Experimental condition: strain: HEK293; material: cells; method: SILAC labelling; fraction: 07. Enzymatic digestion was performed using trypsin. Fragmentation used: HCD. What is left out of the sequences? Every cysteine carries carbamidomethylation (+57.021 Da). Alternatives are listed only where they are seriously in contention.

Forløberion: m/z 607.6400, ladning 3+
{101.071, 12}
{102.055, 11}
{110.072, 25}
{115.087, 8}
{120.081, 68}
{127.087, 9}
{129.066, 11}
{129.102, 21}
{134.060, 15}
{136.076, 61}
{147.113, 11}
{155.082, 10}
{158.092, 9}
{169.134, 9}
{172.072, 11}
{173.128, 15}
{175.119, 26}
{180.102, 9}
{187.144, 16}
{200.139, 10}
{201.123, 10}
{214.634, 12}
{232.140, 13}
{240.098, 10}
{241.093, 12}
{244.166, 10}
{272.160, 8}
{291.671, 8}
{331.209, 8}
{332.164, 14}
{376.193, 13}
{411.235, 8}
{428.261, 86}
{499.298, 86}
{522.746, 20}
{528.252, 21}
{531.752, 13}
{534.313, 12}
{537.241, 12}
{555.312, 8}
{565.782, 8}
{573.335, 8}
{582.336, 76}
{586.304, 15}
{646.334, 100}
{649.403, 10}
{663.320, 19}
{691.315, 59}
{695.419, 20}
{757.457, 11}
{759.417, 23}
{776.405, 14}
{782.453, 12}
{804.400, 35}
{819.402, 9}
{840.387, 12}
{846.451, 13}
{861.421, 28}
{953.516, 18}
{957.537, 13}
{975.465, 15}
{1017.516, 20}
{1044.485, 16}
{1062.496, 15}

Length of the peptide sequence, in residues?
16 residues in total.

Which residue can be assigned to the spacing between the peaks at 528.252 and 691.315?
The residue matching the gap of 163.063 is tyrosine (Y), residue mass 163.063.

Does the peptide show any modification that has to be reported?
Yes, it has oxidation on M11.

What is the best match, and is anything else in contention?
1. QRENYLGNSLM[+15.9949]APVGR 0.99

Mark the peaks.
646.33 → y6+
499.30 → y5+
428.26 → y4+
582.34 → y6-CH4SO+
136.08 → imm(Y)
691.32 → b5+
804.40 → b6+
861.42 → b7+
175.12 → y1+
759.42 → y7+
528.25 → b4+
695.42 → y7-CH4SO+
522.75 → b9-H2O++
1017.52 → y10+
663.32 → a5+
953.52 → y10-CH4SO+
1044.49 → b9-H2O+
173.13 → internal-SL-CO
1062.50 → b9+
975.47 → b8+
586.30 → p-CH4SO+++
776.41 → a6+
332.16 → internal-LM[+15.9949]A
232.14 → y2+
531.75 → b9++
846.45 → y8+
782.45 → y8-CH4SO+
101.07 → a1+
214.63 → y4++
172.07 → internal-GN
102.06 → imm(E)
201.12 → internal-SL
158.09 → y1-NH3+
411.24 → y4-NH3+
331.21 → y3+